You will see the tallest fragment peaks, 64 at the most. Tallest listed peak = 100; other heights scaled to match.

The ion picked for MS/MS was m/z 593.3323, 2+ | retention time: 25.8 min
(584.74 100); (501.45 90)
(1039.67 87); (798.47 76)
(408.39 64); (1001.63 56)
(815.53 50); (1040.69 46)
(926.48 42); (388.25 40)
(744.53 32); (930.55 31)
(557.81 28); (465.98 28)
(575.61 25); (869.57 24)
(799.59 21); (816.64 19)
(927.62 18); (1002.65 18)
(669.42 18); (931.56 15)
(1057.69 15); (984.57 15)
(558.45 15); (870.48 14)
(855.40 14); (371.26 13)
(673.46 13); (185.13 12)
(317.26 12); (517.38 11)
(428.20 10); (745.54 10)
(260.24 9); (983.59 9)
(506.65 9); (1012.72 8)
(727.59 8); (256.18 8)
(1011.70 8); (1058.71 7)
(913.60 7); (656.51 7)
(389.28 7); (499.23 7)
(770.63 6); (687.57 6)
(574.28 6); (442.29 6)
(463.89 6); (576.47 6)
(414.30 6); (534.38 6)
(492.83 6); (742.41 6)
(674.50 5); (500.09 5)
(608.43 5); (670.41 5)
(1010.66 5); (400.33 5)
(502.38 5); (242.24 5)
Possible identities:
1) ALADAAREAGLK	very high, 99%
Modifications: none
Formula: C50H88N16O17
Calculated mass: 1184.6513 Da
Error: -1.1 ppm
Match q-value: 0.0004
Species: Bacillus subtilis
Fragment ions:
260.24: y2
317.26: y3
388.25: y4
517.38: y5
673.46: y6
744.53: y7
815.53: y8
408.39: y8++
930.55: y9
465.98: y9++
1001.63: y10
501.45: y10++
557.81: y11++
185.13: b2
256.18: b3
371.26: b4
442.29: b5
669.42: b7
798.47: b8
869.57: b9
926.48: b10
1039.67: b11
242.24: y2-H2O
656.51: y6-NH3
913.60: y9-NH3
983.59: y10-H2O
984.57: y10-NH3
414.30: a5
1011.70: a11
584.74: parent-H2O++
389.28: y4 isotope
670.41: b7 isotope
674.50: y6 isotope
745.54: y7 isotope
799.59: b8 isotope
816.64: y8 isotope
870.48: b9 isotope
927.62: b10 isotope
931.56: y9 isotope
1002.65: y10 isotope
1040.69: b11 isotope

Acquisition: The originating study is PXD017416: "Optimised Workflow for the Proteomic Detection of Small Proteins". Source organism: Bacillus subtilis subsp. subtilis str. 168. Conditions of this sample: strain: 168 trp+; material: cells (intracellular proteins); extract: Lys-C digest; method: LTQ Orbitrap Elite, CID. MS/MS fragmentation: CID. Low-resolution MS/MS; allow 0.5 m/z on fragment masses.